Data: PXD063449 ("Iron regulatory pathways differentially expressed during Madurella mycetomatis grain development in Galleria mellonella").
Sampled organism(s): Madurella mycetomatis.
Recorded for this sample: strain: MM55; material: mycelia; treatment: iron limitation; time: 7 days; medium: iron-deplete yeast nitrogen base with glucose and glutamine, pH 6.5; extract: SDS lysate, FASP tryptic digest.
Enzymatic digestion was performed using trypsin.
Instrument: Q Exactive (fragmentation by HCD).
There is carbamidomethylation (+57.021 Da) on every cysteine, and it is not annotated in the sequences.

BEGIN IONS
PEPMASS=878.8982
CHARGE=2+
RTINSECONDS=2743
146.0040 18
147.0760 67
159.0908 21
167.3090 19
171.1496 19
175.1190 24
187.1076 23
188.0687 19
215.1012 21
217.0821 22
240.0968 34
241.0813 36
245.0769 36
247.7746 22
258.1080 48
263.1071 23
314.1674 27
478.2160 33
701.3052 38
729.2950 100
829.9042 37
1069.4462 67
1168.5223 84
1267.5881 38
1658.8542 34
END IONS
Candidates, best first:
#1 YGNEQHPWGVVVDEQ, 90%
Formula: C78H109N21O26; Share of listed intensity explained: 66%; Termini: one end was not made by the enzyme
Peak identities: y(1) at 147.08; b(6) at 729.30; b(9) at 1069.45; b(10) at 1168.52; b(11) at 1267.59; y(2)-H2O at 258.11; a(6) at 701.31; int(VD-CO) at 187.11; int(VD) at 215.10; int(DE-CO) at 217.08; int(DE) at 245.08; int(HPWG) at 478.22; imm(W) at 159.09